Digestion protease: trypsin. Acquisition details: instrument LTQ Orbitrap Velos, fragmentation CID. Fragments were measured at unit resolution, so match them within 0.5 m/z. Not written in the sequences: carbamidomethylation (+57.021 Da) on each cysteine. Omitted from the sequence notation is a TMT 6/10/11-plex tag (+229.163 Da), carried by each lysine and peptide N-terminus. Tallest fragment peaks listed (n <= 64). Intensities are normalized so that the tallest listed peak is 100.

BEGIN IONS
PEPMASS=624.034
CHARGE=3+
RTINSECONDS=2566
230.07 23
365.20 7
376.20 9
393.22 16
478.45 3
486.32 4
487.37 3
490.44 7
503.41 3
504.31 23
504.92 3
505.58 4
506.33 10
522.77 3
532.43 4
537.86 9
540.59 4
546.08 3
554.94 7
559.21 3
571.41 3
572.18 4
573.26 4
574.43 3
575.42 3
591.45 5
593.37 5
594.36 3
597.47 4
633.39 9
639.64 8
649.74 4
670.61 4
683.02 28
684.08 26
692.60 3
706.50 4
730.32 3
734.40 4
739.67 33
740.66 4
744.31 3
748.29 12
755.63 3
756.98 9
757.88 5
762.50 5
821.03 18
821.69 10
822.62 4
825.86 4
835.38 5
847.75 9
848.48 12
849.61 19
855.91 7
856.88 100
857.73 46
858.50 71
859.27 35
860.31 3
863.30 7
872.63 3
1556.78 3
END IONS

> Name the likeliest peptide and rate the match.
1. YLSGKTEEQK (0.99)

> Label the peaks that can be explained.
365.20 a1, 376.20 y1, 393.22 b1, 486.32 y2-H2O, 504.31 y2, 506.33 b2, 554.94 b6 2+, 575.42 b3-H2O, 593.37 b3, 633.39 y3, 639.64 y7 2+, 683.02 y8 2+, 739.67 y9 2+, 744.31 y4-H2O, 748.29 b9 2+, 762.50 y4

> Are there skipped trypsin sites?
Uncut after K5; total 1.